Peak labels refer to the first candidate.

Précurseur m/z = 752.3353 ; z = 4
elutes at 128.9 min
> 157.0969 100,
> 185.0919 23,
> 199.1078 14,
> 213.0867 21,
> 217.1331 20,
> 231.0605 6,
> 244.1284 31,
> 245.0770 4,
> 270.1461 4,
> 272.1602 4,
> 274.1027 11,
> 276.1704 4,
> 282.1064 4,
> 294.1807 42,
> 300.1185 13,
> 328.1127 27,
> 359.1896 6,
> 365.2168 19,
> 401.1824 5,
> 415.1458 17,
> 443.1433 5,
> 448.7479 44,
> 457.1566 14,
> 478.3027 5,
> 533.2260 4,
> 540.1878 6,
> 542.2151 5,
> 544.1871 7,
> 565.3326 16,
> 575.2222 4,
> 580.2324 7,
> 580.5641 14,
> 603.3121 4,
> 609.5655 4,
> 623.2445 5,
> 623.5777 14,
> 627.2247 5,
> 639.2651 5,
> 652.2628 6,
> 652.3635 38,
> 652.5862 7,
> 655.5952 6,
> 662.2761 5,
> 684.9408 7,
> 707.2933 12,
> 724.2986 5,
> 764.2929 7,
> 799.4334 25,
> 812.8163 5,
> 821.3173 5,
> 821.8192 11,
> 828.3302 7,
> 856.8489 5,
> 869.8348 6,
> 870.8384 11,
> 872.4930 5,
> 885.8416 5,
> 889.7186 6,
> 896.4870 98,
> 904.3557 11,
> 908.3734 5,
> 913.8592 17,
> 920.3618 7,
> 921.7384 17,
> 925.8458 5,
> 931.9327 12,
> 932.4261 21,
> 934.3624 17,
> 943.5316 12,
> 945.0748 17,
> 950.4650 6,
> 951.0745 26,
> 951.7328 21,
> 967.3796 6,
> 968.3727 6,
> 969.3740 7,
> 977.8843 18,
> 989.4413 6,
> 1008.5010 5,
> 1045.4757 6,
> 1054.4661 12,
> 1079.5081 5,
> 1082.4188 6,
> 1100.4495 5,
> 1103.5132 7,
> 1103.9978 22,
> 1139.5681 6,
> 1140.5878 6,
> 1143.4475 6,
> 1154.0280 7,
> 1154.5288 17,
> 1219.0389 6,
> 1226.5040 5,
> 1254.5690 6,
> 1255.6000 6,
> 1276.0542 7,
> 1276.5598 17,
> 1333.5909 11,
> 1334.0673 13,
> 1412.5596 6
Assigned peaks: b2 = 157.10, int SP = 185.09, int PD = 213.09, int DD = 231.06, b3 = 244.13, int DE = 245.08, int SLA = 272.16, y2-H2O = 276.17, int SPD-H2O = 282.11, y2 = 294.18, int SPD = 300.12, int PDD = 328.11, int SSLA = 359.19, y3 = 365.22, int SPDD = 415.15, y8²⁺ = 448.75, int PDDE = 457.16, y4 = 478.30, y5 = 565.33, int PFSSLA = 603.31, y6 = 652.36, y7 = 799.43, y8 = 896.49, y24³⁺ = 921.74, y16²⁺ = 931.93, y16²⁺ 13C = 932.43, y17²⁺ = 989.44, y9-NH3 = 1008.50, y19²⁺ = 1103.51, y10 = 1139.57, y20²⁺ = 1154.03, y20²⁺ 13C = 1154.53, y22²⁺ = 1276.05, y22²⁺ 13C = 1276.56, y23²⁺ = 1333.59, b13-NH3 = 1412.56
ID: GVSPDDETVEDERHADDNEPFSSLAFK, 99%
Mods: none
Calculated mass: 3005.3163 Da
Precursor mass error: -1.4 ppm
Matched intensity: 56%
Bond coverage: 16 of 26

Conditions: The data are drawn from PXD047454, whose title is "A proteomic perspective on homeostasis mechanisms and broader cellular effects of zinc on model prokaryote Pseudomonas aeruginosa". This sample is of Pseudomonas aeruginosa PAO1 origin. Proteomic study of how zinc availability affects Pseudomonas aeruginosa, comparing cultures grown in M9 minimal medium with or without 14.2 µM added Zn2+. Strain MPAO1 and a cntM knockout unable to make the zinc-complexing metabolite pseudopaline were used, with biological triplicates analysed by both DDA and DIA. The sample: material: cells; medium: M9 minimal medium; time: 16 h (mid-log phase). Enzymatic digestion was performed using trypsin. MS instrument: Q Exactive.